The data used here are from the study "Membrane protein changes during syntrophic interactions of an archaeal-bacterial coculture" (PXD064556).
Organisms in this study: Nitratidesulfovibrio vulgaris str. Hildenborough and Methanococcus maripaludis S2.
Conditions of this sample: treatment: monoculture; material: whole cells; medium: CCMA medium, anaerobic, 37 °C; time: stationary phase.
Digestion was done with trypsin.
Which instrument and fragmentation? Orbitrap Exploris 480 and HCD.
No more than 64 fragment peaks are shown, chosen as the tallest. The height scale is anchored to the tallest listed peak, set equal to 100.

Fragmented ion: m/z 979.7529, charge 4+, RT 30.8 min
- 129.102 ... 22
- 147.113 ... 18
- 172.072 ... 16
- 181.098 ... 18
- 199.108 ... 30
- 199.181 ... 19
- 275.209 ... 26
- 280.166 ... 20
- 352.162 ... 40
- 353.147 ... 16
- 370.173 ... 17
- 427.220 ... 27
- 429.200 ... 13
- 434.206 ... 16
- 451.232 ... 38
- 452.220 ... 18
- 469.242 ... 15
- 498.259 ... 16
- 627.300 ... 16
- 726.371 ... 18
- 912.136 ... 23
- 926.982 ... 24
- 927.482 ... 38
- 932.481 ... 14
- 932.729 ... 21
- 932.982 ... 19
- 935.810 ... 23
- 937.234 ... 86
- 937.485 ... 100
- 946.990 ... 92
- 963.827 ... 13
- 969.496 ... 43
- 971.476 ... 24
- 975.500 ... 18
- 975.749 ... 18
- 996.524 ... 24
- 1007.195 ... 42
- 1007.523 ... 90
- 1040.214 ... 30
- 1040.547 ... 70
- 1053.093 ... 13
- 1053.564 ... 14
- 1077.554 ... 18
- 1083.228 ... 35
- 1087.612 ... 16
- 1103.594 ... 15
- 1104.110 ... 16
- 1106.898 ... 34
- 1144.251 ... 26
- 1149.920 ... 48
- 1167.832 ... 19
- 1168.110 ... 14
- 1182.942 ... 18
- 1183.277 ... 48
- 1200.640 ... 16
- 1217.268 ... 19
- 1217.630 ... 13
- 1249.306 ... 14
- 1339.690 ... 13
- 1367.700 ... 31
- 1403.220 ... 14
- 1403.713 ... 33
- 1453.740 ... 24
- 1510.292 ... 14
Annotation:
  147.113 y1 +K
  275.209 y2 +K
  1087.612 y9
  946.990 y18²⁺
  996.524 y19²⁺ +V
  1103.594 y21²⁺ +TI
  1200.640 y23²⁺ +GH
  1367.700 y27²⁺
  912.136 y27³⁺
  1403.220 y28²⁺ +A
  935.810 y28³⁺
  1453.740 y29²⁺ +T
  969.496 y29³⁺
  1510.292 y30²⁺ +L
  1007.195 y30³⁺
  1040.214 y31³⁺ +V
  1083.228 y32³⁺ +E
  1106.898 y33³⁺ +A
  1149.920 y34³⁺ +E
  1182.942 y35³⁺ +V
  172.072 b2 +GN
  370.173 b4 +PT
  469.242 b5 +V
  129.102 y1-H2O
  352.162 b4-H2O
  353.147 b4-NH3
  451.232 b5-H2O
  452.220 b5-NH3
  975.500 precursor-NH3⁴⁺
  181.098 internal-PT-H2O
  199.108 internal-PT
  427.220 internal-PTVE
  429.200 internal-VEAE
  498.259 internal-PTVEA
  627.300 internal-PTVEAE
  975.749 precursor-NH3⁴⁺ isotope
  1007.523 y30³⁺ isotope
  1040.547 y31³⁺ isotope
  1183.277 y35³⁺ isotope
  1403.713 y28²⁺ isotope
ID: GNPTVEAEVLTAGGGYGHTIVPSGASTGTFEAVELRDKK
ID confidence: 0.90
Modifications: none | Elemental formula: C170H271N47O59 | Monoisotopic mass: 3914.9650 Da | Precursor error: +4.5 ppm | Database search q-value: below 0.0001 | From protein: Enolase (eno, Q6M075) | Organism: Methanococcus maripaludis | Stretches of unproven order: G1-N2, P3-T4, G13-Y16, G17-H18, T19-I20, P22-F30, E31-D37